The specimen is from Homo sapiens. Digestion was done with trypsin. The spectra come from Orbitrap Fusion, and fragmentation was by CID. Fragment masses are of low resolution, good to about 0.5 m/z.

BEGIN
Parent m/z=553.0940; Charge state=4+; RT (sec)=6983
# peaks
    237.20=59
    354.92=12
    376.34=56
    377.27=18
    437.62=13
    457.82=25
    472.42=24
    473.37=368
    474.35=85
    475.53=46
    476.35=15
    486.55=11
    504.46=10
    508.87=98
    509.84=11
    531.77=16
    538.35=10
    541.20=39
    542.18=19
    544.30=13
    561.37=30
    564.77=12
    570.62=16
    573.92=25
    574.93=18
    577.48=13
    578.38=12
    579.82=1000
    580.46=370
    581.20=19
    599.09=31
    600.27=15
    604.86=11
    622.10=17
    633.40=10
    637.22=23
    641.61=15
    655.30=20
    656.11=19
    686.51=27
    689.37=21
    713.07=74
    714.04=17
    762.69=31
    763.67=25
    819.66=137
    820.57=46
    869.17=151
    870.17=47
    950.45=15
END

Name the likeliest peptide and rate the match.
[TMT6plex]-VDLK[TMT6plex]GPQIDVNVPK[TMT6plex]
P(correct): 99%

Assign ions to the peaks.
y1+ 376.34
y2+ 473.37
y2++ 237.20
y4+ 686.51
b4++ 457.82
b7++ 599.09
b9++ 713.07
b10++ 762.69
b11++ 819.66
b12++ 869.17
y1+ 13C 377.27
y2+ 13C 474.35